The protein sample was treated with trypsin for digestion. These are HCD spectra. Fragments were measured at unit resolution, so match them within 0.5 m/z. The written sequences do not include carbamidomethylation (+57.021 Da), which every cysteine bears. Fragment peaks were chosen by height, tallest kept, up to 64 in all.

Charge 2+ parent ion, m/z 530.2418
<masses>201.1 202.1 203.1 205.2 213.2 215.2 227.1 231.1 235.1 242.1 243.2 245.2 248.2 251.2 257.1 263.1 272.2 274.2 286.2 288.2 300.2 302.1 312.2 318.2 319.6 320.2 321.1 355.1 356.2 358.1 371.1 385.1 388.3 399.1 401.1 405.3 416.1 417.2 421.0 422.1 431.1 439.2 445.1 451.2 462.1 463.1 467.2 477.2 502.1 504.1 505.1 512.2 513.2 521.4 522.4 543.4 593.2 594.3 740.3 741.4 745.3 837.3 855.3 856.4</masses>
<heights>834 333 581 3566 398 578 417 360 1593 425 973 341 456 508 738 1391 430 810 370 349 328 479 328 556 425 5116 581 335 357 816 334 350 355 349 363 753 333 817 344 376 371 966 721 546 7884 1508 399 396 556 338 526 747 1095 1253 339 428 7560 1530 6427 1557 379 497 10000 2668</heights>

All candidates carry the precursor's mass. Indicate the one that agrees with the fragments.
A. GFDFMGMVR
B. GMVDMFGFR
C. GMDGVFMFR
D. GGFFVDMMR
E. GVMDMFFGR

Option A. Per candidate, the matched b and y ions number 12 for A, 3 for B, 2 for C, 1 for D and 3 for E.

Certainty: 99%
Fragment ions:
274.2	y2
405.3	y3
462.1	y4
593.2	y5
740.3	y6
855.3	y7
205.2	b2
320.2	b3
467.2	b4
257.1	y2-NH3
388.3	y3-NH3
837.3	y7-H2O
302.1	b3-H2O
439.2	a4
521.4	parent-H2O++
463.1	y4 iso1
594.3	y5 iso1
741.4	y6 iso1
856.4	y7 iso1